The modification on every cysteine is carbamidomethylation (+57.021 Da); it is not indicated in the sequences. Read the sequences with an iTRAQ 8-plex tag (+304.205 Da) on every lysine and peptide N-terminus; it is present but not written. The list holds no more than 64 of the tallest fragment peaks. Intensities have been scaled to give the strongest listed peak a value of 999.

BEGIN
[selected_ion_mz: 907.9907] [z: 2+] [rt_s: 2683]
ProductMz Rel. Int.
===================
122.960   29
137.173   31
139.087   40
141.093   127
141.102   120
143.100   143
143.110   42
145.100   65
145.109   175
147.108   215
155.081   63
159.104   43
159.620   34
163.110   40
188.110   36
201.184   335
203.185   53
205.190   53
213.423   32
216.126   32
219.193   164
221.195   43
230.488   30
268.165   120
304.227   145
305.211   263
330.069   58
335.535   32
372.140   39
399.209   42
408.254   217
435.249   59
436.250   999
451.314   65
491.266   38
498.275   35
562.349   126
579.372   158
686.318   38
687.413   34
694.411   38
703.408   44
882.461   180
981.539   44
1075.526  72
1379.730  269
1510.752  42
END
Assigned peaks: y1 = 451.31; y2 = 579.37; y3 = 694.41; y5 = 882.46; y6 = 981.54; y6^2 = 491.27; y10 = 1379.73; b1 = 436.25; b4 = 703.41; y2-NH3 = 562.35; a1 = 408.25; int(PG) = 155.08; int(PGI) = 268.17; int(PGIMV) = 498.28; whole tag = 305.21
Top hit: MPGIMVGMDQK - 0.99
Modified residues: only the fixed ones; Elemental formula: C64[13C]14H135N19[15N]2O21S3; Mass error: -2.5 ppm; Bond coverage: 7 of 10; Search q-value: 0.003; Neutral mass: 1813.967 Da; Order taken from the database: P2-I4, G7-M8

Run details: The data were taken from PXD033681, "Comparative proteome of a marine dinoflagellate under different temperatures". The biological source of the sample is Prorocentrum donghaiense. Trizol protein extraction, reduction/alkylation, trypsin digestion, C18 desalting, iTRAQ 8-plex labelling, high-pH reversed-phase fractionation, nano-LC-MS/MS on a Q Exactive. Sample conditions: material: cells; medium: K medium in filtered seawater (30 psu); itraq mix: 19, 22, 25 and 28 °C, two biological replicates each. The enzyme used for digestion was trypsin. The mass spectrometer used was Q Exactive, with HCD as the fragmentation method.